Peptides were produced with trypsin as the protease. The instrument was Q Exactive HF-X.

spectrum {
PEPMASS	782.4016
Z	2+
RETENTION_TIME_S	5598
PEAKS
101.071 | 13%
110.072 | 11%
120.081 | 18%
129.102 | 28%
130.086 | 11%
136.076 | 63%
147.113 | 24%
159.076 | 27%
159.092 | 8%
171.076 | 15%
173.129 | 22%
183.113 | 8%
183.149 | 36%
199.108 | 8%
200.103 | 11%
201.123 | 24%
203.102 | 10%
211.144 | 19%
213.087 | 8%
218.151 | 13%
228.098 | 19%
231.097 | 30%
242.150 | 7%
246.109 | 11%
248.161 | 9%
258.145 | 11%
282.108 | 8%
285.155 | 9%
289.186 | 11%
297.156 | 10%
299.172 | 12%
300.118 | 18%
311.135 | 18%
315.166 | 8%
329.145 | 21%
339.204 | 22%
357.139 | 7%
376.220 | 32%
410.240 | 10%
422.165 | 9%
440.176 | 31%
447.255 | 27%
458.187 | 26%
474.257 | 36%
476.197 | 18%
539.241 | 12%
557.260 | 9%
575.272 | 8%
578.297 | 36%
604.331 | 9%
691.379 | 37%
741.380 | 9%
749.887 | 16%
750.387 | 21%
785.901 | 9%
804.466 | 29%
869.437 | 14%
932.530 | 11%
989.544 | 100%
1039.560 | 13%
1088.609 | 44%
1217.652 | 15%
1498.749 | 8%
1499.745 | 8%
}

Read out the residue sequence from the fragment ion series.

The precursor m/z of 782.4016 at charge 2+ translates to a neutral mass of 1562.789 Da.

The y ladder begins at 19.018 (water plus a proton) and is read from the C-terminus:
y1 147.113: +128.095 = K
y2 218.151: +71.038 = A
y3 289.186: +71.035 = A
y 578.297: +289.111 = a stretch of undetermined residues
y 691.379: +113.082 = L/I
y 804.466: +113.087 = L/I
y 932.530: +128.064 = Q
y 989.544: +57.014 = G
y 1088.609: +99.065 = V
y 1217.652: +129.043 = E
Difference between MH+ and the last y ion: 346.14 = a stretch of undetermined residues

b series, N-terminal end first, starting from the mass of a proton (1.007):
b2 159.076: +158.069 = a mass that would fit A + S, or G + T
b3 246.109: +87.033 = S
b5 476.197: +230.088 = a mass that would fit E + T
b6 575.272: +99.075 = V

The complement of y 1217.652 lies 101.04 from b 246.109: T

These steps get as far as [158.069 Da]STEVGQLL[289.111 Da]AAK, leaving the gaps open. Leu and Ile weigh the same, so both are written L.

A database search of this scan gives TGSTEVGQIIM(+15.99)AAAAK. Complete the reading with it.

Gap 158.069 -> TG (158.069)
Gap 289.111 -> M(+15.99)AA (289.110)
Whole peptide: calculated 1562.797 Da, measured 1562.789.

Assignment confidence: 99%
What each peak is:
Q immonium: 101.071
y1-18: 129.102
y1-17: 130.086
y1: 147.113
b2: 159.076
y2-17: 201.123
internal TE-28: 203.102
internal TE-18: 213.087
y2: 218.151
b3-18: 228.098
internal TE: 231.097
internal QI: 242.150
b3: 246.109
internal VGQ: 285.155
y3: 289.186
internal GQI: 299.172
b4-18: 329.145
b5-18: 458.187
b5: 476.197
b6-18: 557.260
b6: 575.272
y6: 578.297
y7: 691.379
y8: 804.466
y9: 932.530
y10: 989.544
y11: 1088.609
y12: 1217.652